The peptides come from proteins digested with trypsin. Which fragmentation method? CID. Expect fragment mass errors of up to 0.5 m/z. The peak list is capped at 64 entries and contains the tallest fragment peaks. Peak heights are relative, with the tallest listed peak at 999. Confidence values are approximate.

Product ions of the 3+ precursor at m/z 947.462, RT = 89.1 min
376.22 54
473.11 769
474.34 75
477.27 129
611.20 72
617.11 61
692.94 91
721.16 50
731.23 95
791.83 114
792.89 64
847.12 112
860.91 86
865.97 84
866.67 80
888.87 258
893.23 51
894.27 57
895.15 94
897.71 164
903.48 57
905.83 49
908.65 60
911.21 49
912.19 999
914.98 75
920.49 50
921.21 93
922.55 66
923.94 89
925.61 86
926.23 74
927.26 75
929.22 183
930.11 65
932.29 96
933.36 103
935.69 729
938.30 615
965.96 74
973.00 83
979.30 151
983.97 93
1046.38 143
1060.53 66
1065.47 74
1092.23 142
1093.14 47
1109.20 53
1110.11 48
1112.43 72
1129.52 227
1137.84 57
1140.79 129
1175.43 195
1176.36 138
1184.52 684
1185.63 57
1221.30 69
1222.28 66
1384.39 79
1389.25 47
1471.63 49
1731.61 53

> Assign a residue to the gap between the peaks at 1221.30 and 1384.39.
The gap is 163.09, which matches tyrosine (Y), residue mass 163.06.

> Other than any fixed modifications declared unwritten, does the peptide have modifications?
Yes, it bears a TMT 6/10/11-plex tag on the N-terminus and a TMT 6/10/11-plex tag on K22.

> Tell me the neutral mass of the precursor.
A neutral mass of 2839.364 Da follows from (m/z − 1.00728) × 3.

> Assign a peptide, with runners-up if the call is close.
[TMT6plex]-ESAEFSVLEYSEMGSSFNGSPK[TMT6plex] (99%)

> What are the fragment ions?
{"376.22": "y1", "473.11": "y2", "617.11": "y4", "731.23": "y5", "979.30": "b7", "1221.30": "b9", "1384.39": "b10", "692.94": "b10++", "1471.63": "b11", "1731.61": "b13", "895.15": "b14++", "938.30": "b15++", "1112.43": "b18++", "1140.79": "b19++", "1184.52": "b20++", "791.83": "b12-H2O++", "929.22": "b15-H2O++", "973.00": "b16-H2O++", "1046.38": "b17-H2O++", "1175.43": "b20-H2O++", "865.97": "y14-H2O++ or b13++", "1222.28": "b9 13C"}

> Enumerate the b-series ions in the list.
b7, b9, b10, b11, b13, b14, b15, b18, b19 and b20.

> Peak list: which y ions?
y1, y2, y4 and y5.

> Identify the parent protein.
Reticulon-4 (Rtn4, Q99P72), residues 272 to 293.